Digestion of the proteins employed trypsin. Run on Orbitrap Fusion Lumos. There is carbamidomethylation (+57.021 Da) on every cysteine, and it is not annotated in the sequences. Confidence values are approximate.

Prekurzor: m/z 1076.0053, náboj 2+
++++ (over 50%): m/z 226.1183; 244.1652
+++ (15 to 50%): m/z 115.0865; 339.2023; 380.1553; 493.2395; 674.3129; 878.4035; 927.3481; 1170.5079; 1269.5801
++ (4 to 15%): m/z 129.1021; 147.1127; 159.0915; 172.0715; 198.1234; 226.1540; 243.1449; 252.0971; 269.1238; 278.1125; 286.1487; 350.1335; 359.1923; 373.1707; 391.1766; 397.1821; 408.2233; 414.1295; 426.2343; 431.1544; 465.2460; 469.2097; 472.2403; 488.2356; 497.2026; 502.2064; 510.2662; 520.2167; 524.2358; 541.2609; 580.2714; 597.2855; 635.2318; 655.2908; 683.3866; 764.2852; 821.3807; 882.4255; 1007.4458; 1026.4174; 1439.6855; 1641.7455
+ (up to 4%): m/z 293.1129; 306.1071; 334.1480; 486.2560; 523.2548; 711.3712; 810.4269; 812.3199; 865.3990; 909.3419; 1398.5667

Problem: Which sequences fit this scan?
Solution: GNPQLSDGLVYEGFWEDPK, secure, 99%

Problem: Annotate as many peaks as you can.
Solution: 129.1021 -> y1-H2O+; 147.1127 -> y1+; 159.0915 -> Imm-W; 172.0715 -> b2+; 198.1234 -> internal-PQ-CO; 226.1183 -> internal-PQ; 226.1540 -> y2-H2O+; 244.1652 -> y2+; 252.0971 -> b3-NH3+; 269.1238 -> b3+; 293.1129 -> internal-YE; 339.2023 -> internal-PQL; 350.1335 -> internal-YEG; 359.1923 -> y3+; 373.1707 -> internal-LSDG; 380.1553 -> b4-NH3+; 391.1766 -> internal-GFW; 397.1821 -> b4+; 426.2343 -> internal-PQLS; 431.1544 -> internal-WED; 488.2356 -> y4+; 493.2395 -> b5-NH3+; 497.2026 -> internal-YEGF; 510.2662 -> b5+; 520.2167 -> internal-EGFW; 541.2609 -> internal-PQLSD; 580.2714 -> b6-NH3+; 674.3129 -> y5+; 821.3807 -> y6+; 865.3990 -> b9-NH3+; 878.4035 -> y7+; 882.4255 -> b9+; 1007.4458 -> y8+; 1170.5079 -> y9+; 1269.5801 -> y10+; 1439.6855 -> y12+; 1641.7455 -> y14+

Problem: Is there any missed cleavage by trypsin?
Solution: Count: 0.

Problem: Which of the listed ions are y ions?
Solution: y1, y2, y3, y4, y5, y6, y7, y8, y9, y10, y12 and y14.